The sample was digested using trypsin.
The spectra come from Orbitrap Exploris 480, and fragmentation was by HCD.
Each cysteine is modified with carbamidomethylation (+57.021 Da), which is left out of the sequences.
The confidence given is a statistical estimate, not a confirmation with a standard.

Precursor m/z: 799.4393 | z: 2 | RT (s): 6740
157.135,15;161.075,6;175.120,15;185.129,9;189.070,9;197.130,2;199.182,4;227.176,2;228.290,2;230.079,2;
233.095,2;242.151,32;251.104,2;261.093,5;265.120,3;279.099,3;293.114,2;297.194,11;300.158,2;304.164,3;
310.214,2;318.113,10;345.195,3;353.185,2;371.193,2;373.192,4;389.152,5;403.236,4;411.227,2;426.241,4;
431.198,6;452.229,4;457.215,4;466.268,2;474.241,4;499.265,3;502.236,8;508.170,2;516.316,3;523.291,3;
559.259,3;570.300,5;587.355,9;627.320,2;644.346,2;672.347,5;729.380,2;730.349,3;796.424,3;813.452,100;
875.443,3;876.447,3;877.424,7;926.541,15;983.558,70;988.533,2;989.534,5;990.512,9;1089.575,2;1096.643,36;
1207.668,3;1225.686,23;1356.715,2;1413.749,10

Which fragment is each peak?
175.120 [y1 +R] | 304.164 [y2 +E] | 403.236 [y3 +V] | 516.316 [y4 +L] | 587.355 [y5 +A] | 813.452 [y7 +PE] | 926.541 [y8 +L] | 983.558 [y9 +G] | 1096.643 [y10 +L] | 1225.686 [y11 +E] | 1356.715 [y12 +M] | 1413.749 [y13 +G] | 185.129 [b2 +AL] | 242.151 [b3 +G] | 373.192 [b4 +M] | 502.236 [b5 +E] | 672.347 [b7 +LG] | 796.424 [y7-NH3] | 1207.668 [y11-H2O] | 157.135 [a2] | 345.195 [a4] | 474.241 [a5] | 644.346 [a7] | 161.075 [internal GM-CO] | 189.070 [internal GM] | 233.095 [internal ME-CO] | 261.093 [internal ME] | 300.158 [internal ELG] | 318.113 [internal GME] | 411.227 [internal LPEA] | 431.198 [internal LGME]

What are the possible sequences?
ALGMELGLPEALVER - 0.99
Likely also present: YDNDVLFYIYNR (2+, m/z 797.89): 279.099 [b2] | 452.229 [y3] | 508.170 [b4] | 875.443 [y6] | 988.533 [y7]